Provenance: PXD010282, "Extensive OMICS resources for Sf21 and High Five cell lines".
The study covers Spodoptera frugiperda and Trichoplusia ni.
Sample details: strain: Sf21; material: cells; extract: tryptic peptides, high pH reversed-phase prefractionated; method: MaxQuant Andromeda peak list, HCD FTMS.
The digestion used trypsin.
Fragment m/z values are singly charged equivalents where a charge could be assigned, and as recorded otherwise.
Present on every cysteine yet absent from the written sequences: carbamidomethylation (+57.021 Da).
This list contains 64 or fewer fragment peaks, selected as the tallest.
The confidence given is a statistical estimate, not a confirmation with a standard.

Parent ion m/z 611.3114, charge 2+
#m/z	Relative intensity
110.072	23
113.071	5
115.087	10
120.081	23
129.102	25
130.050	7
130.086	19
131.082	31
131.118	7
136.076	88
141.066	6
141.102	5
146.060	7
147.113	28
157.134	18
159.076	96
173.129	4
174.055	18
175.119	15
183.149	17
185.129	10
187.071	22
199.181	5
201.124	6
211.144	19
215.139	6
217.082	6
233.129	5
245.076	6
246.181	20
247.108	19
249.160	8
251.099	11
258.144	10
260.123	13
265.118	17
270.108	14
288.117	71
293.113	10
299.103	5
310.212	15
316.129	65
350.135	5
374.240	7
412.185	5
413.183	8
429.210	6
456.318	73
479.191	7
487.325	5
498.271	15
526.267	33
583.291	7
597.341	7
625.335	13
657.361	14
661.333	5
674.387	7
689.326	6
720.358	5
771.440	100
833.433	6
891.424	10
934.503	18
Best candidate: TGEYPW[Dioxidation]PIVK, probability 90%
Modified residues: dioxidation on W6 | Elemental formula: C58H84N12O17 | Calculated mass: 1220.6077 Da | Mass error: +0.4 ppm | Intensity explained: 73% | Bonds covered: 7 of 9 | Neutral mass: 1220.608 Da
Fragment assignments: 147.113 [y_1]; 246.181 [y_2]; 456.318 [y_4]; 674.387 [y_5]; 771.440 [y_6]; 934.503 [y_7]; 159.076 [b_2]; 288.117 [b_3]; 129.102 [y_1-H2O]; 130.086 [y_1-NH3]; 657.361 [y_5-NH3]; 141.066 [b_2-H2O]; 270.108 [b_3-H2O]; 131.082 [a_2]; 260.123 [a_3]; 183.149 [PI-CO internal]; 187.071 [GE internal]; 211.144 [PI internal]; 265.118 [EY-CO internal]; 293.113 [EY internal]; 310.212 [PIV internal]; 316.129 [PW[Dioxidation] internal]; 350.135 [GEY internal]; 413.183 [PW[Dioxidation]P internal]; 429.210 [W[Dioxidation]PI internal]; 479.191 [YPW[Dioxidation] internal]; 526.267 [PW[Dioxidation]PI internal]; 625.335 [PW[Dioxidation]PIV internal]; 136.076 [imm Y]